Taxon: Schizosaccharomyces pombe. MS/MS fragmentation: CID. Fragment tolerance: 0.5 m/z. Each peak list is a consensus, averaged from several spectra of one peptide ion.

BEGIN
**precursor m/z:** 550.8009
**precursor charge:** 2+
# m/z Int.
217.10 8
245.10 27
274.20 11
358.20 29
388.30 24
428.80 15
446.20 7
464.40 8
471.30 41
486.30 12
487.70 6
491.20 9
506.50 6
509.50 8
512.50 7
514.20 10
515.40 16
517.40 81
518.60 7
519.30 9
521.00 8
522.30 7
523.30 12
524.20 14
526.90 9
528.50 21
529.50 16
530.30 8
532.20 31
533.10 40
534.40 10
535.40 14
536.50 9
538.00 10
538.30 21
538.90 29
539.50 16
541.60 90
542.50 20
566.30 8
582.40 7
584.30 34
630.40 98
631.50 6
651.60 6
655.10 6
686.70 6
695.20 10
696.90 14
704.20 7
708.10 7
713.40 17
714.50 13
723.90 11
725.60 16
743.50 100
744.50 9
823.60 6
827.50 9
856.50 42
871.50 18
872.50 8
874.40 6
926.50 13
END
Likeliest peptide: DEILLENVR, almost certain
Molecular formula: C47H81N13O17 | Calculated mass: 1099.5873 Da | Share of listed intensity explained: 56% | Bonds covered: 7 of 8 | From protein: Serine/threonine-protein phosphatase 2A 56 kDa regulatory subunit delta 1 isoform (par1, Q10428) | Protein positions: 78-86 | Protein's organism: Schizosaccharomyces pombe
Marked peaks: 217.10 (a2) | 245.10 (b2) | 274.20 (y2) | 358.20 (b3) | 388.30 (y3) | 428.80 (y7++) | 471.30 (b4) | 517.40 (y4) | 518.60 (y4 M+1) | 541.60 (precursor-H2O++) | 566.30 (b5-H2O) | 584.30 (b5) | 630.40 (y5) | 631.50 (y5 M+1) | 713.40 (b6) | 743.50 (y6) | 744.50 (y6 M+1) | 827.50 (b7) | 856.50 (y7) | 926.50 (b8)